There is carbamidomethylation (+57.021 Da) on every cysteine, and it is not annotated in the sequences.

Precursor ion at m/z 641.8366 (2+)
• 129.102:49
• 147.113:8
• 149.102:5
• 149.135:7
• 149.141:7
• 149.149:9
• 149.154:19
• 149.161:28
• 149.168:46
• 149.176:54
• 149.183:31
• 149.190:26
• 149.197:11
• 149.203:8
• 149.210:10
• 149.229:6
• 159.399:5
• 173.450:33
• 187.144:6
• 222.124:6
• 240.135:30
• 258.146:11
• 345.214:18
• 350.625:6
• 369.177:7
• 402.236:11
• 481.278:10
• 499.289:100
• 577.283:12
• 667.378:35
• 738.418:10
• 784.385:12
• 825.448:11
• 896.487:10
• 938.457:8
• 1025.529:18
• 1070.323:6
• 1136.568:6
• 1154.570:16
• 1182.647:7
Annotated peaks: 129.102: y1-H2O | 147.113: y1 | 240.135: b2-H2O | 258.146: b2 | 345.214: y3 | 369.177: b3-H2O | 402.236: y4 | 481.278: y5-H2O | 499.289: y5 | 667.378: y7 | 738.418: y8 | 784.385: b8 | 825.448: y9 | 896.487: y10 | 938.457: b10 | 1025.529: y11 | 1136.568: b12 | 1154.570: y12
Interpretation: KEEASAPAPGPTK
ID confidence: 99%
Elemental formula: C55H91N15O20; Calculated monoisotopic mass: 1281.6565 Da; Explained intensity: 52%; Bond coverage: 10 of 12; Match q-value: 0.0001; Source protein: Large-conductance mechanosensitive channel (mscL, Q8RFE0); Protein positions: 112-124; Taxon: Fusobacterium nucleatum; Measured neutral mass: 1281.659 Da

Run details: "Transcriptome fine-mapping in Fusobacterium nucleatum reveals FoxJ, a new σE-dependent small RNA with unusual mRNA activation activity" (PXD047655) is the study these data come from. Taxonomy: Fusobacterium nucleatum subsp. nucleatum ATCC 23726. The study maps transcript 5' and 3' ends in Fusobacterium nucleatum and characterises FoxJ, a sigma E-dependent small RNA. Proteomics compared cells overexpressing FoxJ from a plasmid with empty-plasmid controls, by analysis of an excised SDS gel band and by label-free total proteome analysis. Recorded for this sample: strain: ATCC 23726; material: cells; genome: NZ_CP028109.1. The digest was prepared with trypsin. Instrument and fragmentation method: Orbitrap Fusion, HCD.